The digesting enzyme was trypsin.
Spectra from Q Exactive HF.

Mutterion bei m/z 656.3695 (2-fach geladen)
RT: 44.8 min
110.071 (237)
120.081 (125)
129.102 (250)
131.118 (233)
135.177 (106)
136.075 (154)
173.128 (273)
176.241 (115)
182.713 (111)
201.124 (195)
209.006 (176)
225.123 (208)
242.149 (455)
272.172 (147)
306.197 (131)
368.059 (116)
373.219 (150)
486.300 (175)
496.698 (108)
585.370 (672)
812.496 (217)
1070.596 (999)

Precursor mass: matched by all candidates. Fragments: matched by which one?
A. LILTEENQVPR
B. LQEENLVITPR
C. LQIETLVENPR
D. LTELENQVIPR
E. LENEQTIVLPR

B. Matched b and y ions stand at 1 for A, 7 for B, 3 for C, 1 for D and 1 for E.

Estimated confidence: near certain, 99%
Ions assigned:
* 225.123 = b_2-NH3
* 242.149 = b_2
* 272.172 = y_2
* 373.219 = y_3
* 486.300 = y_4
* 585.370 = y_5
* 812.496 = y_7
* 1070.596 = y_9